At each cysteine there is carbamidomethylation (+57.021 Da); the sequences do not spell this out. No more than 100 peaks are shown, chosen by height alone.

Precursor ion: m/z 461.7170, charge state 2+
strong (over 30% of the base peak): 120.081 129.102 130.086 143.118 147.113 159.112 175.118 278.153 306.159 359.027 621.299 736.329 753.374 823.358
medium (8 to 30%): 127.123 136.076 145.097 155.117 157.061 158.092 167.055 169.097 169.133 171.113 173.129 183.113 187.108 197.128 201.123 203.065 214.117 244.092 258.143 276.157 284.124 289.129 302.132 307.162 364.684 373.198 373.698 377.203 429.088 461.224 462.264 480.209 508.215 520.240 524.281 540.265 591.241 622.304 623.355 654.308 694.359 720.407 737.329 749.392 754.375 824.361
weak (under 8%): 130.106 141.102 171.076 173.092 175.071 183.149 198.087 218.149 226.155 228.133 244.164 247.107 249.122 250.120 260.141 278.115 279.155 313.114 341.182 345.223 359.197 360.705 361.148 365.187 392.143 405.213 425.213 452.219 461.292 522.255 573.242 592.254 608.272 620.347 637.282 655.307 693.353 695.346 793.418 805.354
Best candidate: VSDLSDMR [99%]
Mods: none; Precursor error: -3.4 ppm; Explained intensity: 29%; Neutral mass: 921.419 Da; Order not fixed by the main ion series: S5-D6
Peaks accounted for: 158.092 is y1-NH3; 159.112 is a2; 169.097 is b2-H2O; 175.118 is y1; 187.108 is b2; 284.124 is b3-H2O; 289.129 is y2-NH3; 302.132 is b3; 306.159 is y2; 307.162 is y2 isotope; 508.215 is y4; 621.299 is y5; 622.304 is y5 isotope; 736.329 is y6; 737.329 is y6 isotope; 805.354 is y7-H2O; 823.358 is y7; 824.361 is y7 isotope

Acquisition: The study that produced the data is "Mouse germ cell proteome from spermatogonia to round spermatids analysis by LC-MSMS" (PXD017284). Sample organism: Mus musculus. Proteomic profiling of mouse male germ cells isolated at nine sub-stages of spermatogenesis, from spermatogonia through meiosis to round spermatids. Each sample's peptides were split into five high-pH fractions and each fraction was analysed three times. Sample conditions: material: male germ cells; time: round spermatids; fraction: fraction 1. The digesting enzyme was trypsin. Which instrument and fragmentation? Q Exactive HF and HCD.